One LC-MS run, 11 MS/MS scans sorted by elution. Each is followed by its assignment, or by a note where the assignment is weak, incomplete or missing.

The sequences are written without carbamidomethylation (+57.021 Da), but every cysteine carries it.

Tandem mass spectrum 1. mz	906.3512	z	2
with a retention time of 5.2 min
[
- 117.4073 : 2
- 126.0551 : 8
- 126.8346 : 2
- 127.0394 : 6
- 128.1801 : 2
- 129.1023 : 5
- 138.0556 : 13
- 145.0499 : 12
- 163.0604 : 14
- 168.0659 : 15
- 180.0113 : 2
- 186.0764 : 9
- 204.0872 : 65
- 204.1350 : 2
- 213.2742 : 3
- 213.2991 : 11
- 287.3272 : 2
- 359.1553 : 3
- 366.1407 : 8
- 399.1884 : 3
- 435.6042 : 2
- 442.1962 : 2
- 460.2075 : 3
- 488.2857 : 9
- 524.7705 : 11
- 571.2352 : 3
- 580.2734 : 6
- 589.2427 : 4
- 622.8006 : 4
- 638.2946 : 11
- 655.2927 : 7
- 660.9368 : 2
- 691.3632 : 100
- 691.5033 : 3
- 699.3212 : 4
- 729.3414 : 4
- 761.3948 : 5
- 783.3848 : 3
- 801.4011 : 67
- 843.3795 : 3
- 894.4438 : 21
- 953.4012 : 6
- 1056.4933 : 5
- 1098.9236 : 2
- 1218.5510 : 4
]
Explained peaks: no ion series assigned
Call: not identified

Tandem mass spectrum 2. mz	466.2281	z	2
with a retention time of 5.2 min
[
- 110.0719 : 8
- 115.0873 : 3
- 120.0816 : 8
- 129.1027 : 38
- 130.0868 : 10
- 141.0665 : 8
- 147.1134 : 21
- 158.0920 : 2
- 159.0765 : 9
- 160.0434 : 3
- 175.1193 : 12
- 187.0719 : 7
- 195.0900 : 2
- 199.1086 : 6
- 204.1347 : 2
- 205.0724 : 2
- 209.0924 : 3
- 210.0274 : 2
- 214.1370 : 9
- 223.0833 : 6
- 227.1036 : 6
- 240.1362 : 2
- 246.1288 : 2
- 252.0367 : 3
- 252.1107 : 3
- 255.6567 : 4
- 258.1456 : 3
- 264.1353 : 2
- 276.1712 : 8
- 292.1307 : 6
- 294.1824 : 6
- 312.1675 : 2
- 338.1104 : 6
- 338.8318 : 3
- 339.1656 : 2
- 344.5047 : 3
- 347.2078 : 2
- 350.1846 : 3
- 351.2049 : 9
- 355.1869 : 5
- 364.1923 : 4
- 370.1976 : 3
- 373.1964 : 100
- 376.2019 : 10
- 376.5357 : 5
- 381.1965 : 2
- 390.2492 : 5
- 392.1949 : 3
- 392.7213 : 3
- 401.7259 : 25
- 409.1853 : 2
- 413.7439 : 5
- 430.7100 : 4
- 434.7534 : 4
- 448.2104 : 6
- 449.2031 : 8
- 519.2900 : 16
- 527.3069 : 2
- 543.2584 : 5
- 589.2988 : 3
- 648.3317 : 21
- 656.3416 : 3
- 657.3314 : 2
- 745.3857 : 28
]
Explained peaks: 373.1964 [y6^2], 745.3857 [y6], 648.3317 [y5], 519.2900 [y4], 175.1193 [y1], 159.0765 [a2], 187.0719 [b2], 199.1086 [internal PE-CO], 227.1036 [internal PE], 390.2492 [y3], 430.7100 [y7^2], 364.1923 [y6-H2O^2], 209.0924 [internal PE-H2O], 158.0920 [y1-NH3]
Call: ADPEESKR [strong, 95%]
Bond coverage: 6 of 7
Protein match: Endoplasmic reticulum transmembrane protein (bcap29, Q4VBR6)
Organism: Danio rerio
Order not fixed by the main ion series: S6-K7

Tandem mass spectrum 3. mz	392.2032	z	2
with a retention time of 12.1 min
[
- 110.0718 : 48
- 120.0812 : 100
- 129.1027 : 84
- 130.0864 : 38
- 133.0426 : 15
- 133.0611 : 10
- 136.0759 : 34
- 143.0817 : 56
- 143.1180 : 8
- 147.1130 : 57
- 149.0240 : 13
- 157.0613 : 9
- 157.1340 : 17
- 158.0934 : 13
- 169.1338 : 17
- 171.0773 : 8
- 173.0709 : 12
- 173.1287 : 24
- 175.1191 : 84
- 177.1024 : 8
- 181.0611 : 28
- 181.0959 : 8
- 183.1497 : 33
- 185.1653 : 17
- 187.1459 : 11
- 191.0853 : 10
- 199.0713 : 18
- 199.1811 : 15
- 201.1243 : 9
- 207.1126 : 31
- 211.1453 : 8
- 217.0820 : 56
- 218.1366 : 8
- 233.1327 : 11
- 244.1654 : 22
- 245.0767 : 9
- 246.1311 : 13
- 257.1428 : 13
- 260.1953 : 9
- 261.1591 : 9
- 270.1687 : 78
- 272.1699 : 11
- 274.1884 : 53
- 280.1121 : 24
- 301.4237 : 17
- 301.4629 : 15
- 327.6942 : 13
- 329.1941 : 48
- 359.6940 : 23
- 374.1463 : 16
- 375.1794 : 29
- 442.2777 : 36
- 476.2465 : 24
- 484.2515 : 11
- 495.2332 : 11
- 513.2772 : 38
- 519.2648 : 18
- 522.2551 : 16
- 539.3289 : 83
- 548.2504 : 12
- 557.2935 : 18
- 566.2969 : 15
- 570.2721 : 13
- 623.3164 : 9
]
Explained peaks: 175.1191 [y1], 539.3289 [y5], 270.1687 [y5^2], 217.0820 [a2], 329.1941 [y3], 442.2777 [y4], 158.0934 [y1-NH3], 272.1699 [y2], 245.0767 [b2]
Call: DEPLGPR [moderate, 80%]

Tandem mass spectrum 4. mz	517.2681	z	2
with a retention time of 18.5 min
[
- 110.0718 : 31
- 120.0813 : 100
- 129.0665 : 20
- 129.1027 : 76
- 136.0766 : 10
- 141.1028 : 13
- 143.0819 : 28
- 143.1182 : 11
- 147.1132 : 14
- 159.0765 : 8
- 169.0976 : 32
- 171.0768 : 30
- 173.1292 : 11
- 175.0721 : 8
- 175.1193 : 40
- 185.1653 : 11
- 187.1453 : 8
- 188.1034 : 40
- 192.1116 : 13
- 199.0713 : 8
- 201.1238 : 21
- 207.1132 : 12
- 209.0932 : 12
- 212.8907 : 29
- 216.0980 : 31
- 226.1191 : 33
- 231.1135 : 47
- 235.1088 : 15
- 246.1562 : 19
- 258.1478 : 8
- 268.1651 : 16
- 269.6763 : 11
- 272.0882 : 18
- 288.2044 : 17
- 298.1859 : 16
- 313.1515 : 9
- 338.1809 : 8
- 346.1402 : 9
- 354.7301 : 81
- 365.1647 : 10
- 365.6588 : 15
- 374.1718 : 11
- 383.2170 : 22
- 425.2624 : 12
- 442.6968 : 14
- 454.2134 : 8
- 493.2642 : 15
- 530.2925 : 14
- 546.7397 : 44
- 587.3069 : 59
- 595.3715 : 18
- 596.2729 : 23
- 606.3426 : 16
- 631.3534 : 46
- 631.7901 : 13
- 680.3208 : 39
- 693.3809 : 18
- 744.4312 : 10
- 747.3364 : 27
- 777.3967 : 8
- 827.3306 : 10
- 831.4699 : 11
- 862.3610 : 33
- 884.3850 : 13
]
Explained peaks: 631.3534 [y5], 175.1193 [y1], 272.0882 [b3-H2O], 288.2044 [y2], 831.4699 [y7], 744.4312 [y6], 175.0721 [a2]
Call: DSSITQNLR [strong, 85%]
Bond coverage: 5 of 8
Protein match: DNA-dependent protein kinase catalytic subunit (prkdc, E7F4J7)
Organism: Danio rerio
Order not fixed by the main ion series: D1-S2, T5-N7

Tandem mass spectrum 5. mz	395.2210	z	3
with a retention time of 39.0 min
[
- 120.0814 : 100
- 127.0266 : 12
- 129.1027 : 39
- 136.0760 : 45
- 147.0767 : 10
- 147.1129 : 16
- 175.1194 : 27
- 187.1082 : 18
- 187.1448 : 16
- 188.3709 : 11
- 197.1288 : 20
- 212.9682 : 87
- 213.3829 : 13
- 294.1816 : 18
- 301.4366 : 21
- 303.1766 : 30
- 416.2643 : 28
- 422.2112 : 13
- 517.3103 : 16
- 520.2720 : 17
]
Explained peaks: 120.0814 [F immonium], 136.0760 [Y immonium], 303.1766 [y2], 416.2643 [y3], 175.1194 [y1], 520.2720 [b4], 517.3103 [y4]
Call: KIYDFTIQR [strong, 95%]
Bond coverage: 5 of 8
Protein match: Unconventional myosin-Ib (myo1b, A0A8M1RIU5)
Organism: Danio rerio
Order not fixed by the main ion series: K1-D4

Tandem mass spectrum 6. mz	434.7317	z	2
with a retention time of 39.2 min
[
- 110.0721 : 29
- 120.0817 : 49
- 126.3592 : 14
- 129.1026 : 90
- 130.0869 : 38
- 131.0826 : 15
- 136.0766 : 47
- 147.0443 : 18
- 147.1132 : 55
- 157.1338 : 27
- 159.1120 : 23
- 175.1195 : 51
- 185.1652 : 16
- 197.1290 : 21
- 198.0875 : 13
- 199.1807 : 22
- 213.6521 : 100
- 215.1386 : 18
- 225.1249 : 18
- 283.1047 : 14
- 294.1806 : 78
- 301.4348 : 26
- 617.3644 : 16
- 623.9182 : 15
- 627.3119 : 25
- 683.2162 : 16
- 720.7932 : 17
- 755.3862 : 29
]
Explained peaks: no ion series assigned
Call: no peptide assigned

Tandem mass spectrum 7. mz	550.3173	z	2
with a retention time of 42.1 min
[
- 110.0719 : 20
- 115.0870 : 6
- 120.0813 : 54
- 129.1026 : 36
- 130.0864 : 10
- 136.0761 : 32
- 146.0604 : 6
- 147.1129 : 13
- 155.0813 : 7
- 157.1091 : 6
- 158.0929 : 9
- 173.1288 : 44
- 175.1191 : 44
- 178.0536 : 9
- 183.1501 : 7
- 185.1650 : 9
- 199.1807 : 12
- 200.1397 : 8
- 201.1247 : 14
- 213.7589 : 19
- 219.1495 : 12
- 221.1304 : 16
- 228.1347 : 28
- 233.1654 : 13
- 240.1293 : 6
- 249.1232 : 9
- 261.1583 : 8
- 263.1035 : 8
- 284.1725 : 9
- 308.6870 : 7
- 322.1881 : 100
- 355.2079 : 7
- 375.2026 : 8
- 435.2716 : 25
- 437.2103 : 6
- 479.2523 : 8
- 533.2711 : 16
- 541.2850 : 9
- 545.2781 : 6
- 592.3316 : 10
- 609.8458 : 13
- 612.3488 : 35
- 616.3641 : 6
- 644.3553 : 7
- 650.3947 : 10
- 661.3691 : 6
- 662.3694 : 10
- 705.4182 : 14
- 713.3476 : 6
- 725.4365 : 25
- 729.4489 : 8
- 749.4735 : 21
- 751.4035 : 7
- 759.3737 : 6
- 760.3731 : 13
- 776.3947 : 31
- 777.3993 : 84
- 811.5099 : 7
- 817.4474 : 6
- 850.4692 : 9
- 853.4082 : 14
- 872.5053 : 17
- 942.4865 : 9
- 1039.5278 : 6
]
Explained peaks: 120.0813 [F immonium], 129.1026 [y1-H2O], 612.3488 [y5], 228.1347 [b3], 725.4365 [y6], 110.0719 [H immonium], 872.5053 [y7], 147.1129 [y1], 130.0864 [y1-NH3], 284.1725 [y2], 200.1397 [a3], 375.2026 [b4]
Call: LGGFLAEKHK [moderate, 80%]

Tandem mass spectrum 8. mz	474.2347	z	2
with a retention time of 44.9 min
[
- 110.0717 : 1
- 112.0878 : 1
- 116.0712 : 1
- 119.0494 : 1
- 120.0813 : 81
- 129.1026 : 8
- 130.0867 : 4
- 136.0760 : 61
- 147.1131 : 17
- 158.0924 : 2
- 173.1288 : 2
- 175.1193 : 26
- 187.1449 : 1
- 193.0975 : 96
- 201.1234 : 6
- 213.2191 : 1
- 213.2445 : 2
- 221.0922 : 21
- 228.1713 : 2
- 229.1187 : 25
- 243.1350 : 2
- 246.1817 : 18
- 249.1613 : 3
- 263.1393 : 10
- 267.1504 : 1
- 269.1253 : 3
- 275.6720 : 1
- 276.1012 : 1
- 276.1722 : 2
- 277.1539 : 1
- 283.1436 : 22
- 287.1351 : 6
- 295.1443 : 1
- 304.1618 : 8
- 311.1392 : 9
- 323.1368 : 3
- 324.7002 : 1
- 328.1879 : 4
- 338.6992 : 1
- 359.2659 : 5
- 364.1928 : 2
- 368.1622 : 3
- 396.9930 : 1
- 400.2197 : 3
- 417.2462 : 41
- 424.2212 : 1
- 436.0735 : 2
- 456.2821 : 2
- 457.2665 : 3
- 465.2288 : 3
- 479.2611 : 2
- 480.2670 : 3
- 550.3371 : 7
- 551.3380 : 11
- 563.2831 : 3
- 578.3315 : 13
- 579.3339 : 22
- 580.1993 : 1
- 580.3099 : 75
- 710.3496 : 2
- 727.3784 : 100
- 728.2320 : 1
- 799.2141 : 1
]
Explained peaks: 727.3784 [y5], 193.0975 [a2], 120.0813 [F immonium], 580.3099 [y4], 136.0760 [Y immonium], 417.2462 [y3], 175.1193 [y1], 283.1436 [internal YF-CO], 221.0922 [b2], 311.1392 [internal YF], 304.1618 [y2], 287.1351 [y2-NH3], 400.2197 [y3-NH3], 368.1622 [b3], 465.2288 [p-H2O^2], 563.2831 [y4-NH3], 249.1613 [internal YI-CO], 710.3496 [y5-NH3], 243.1350 [internal IE], 364.1928 [y5^2], 158.0924 [y1-NH3], 112.0878 [R-NH3 immonium], 277.1539 [internal YI], 424.2212 [internal FYI]
Call: GYFYIER [strong, 85%]
Bond coverage: 5 of 6
Protein match: Pro-cathepsin H (ctsh, Q6NWF2)
Organism: Danio rerio
Order not fixed by the main ion series: G1-Y2

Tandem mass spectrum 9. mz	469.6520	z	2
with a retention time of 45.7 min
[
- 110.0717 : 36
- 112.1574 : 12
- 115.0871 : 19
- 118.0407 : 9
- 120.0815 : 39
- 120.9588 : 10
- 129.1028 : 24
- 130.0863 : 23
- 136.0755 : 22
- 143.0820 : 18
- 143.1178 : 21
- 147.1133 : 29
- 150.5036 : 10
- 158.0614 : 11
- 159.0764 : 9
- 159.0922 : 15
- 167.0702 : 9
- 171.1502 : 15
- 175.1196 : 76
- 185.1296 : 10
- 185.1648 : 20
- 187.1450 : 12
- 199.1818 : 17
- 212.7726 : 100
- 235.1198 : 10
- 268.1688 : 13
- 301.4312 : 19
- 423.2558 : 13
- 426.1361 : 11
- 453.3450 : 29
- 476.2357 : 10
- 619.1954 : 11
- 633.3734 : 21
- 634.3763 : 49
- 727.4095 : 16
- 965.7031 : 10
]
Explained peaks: no ion series assigned
Call: no peptide assigned

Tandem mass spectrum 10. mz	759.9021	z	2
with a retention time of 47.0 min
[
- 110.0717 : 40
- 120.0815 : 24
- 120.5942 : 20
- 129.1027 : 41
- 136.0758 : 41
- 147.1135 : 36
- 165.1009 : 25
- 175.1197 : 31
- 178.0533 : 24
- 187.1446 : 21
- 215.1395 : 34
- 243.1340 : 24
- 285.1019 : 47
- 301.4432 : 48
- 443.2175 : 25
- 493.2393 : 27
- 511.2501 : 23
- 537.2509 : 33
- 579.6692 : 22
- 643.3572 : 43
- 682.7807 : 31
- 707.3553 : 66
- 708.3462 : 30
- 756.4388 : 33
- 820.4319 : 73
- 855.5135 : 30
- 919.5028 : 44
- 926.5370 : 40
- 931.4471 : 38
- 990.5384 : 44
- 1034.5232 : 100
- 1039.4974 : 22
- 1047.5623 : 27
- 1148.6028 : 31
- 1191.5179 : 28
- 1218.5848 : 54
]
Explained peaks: 820.4319 [y8], 707.3553 [y7], 990.5384 [y10], 919.5028 [y9], 926.5370 [y10-CH4SO], 215.1395 [a2], 537.2509 [y5], 756.4388 [y8-CH4SO], 1148.6028 [y12], 175.1197 [y1], 243.1340 [b2], 511.2501 [b5-H2O]
Call: EIQSAAVIGLGTM(ox)GR [very strong, 98%]
Bond coverage: 8 of 14
Protein match: Peroxisomal bifunctional enzyme (ehhadh, Q6NYL3)
Organism: Danio rerio
Order not fixed by the main ion series: E1-I2, S4-A5, G9-L10, G11-G14

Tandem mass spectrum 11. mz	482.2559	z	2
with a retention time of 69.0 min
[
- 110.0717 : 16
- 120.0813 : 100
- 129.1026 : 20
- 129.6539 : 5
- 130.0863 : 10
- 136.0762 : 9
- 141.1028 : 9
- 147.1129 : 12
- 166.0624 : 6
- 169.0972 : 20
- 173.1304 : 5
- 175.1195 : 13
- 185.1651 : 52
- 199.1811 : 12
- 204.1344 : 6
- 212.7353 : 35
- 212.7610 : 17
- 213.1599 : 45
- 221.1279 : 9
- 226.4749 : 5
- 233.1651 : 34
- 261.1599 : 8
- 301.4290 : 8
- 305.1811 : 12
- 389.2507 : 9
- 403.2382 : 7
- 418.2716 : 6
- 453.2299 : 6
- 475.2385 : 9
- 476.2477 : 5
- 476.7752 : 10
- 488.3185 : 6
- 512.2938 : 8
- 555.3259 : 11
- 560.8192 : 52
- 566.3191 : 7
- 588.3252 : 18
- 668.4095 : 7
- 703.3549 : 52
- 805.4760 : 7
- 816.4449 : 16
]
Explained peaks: 120.0813 [F immonium], 703.3549 [y5], 233.1651 [a2], 588.3252 [y4], 816.4449 [y6], 175.1195 [y1], 475.2385 [y3], 261.1599 [b2]
Call: FLDLWNR [strong, 85%]
Bond coverage: 5 of 6
Protein match: DCN1-like protein 2a isoform X1 (dcun1d2a, A0AC58GD41)
Organism: Danio rerio
Order not fixed by the main ion series: W5-N6

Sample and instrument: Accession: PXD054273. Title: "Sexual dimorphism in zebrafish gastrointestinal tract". Source organism: Danio rerio. Experimental condition: material: gastrointestinal tract. Protein cleavage by trypsin. The fragmentation method was HCD, and the measurements were made on Q Exactive HF.